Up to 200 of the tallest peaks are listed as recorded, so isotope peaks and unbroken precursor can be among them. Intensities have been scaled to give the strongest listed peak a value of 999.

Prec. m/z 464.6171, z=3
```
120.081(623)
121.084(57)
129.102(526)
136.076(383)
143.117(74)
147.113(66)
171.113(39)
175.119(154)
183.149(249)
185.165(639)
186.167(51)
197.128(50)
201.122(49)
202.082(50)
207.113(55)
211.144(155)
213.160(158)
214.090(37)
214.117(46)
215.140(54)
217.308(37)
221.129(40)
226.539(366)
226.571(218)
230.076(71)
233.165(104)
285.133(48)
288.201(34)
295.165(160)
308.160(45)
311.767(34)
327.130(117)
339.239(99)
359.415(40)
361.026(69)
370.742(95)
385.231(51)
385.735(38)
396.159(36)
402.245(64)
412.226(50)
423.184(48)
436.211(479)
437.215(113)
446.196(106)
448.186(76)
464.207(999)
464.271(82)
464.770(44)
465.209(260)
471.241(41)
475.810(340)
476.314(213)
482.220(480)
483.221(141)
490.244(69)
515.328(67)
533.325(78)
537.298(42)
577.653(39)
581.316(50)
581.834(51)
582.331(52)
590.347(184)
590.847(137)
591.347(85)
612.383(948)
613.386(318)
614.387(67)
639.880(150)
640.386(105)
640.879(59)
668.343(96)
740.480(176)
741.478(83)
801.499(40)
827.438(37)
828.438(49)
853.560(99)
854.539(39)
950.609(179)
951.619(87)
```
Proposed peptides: {"LVNDPLKPLLNR": "99%"}
Mods: none; Molecular formula: C63H110N18O17; Calculated mass: 1390.8296 Da; Explained intensity: 40%; Backbone bonds with an ion: 10 of 11; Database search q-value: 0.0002; Measured neutral mass: 1390.829 Da; Stretches of unproven order: L10-N11
Assigned peaks:
175.119: y1
185.165: a2
186.167: a2 isotope
213.160: b2
327.130: NDP internal
339.239: PLK internal
370.742: y6++
402.245: y3
475.810: y8++
476.314: y8++ isotope
515.328: y4
533.325: y9++
581.834: y10-NH3++
582.331: y10-NH3++ isotope
590.347: y10++
590.847: y10++ isotope
591.347: y10++ 2nd isotope
612.383: y5
613.386: y5 isotope
614.387: y5 2nd isotope
639.880: y11++
640.386: y11++ isotope
740.480: y6
741.478: y6 isotope
853.560: y7
950.609: y8
951.619: y8 isotope

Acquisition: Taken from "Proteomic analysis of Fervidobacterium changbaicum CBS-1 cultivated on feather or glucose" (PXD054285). The sample was obtained from Fervidobacterium changbaicum. Conditions of this sample: strain: CBS-1; genome: CP026721. Protein cleavage by trypsin. The instrument was Orbitrap Exploris 480.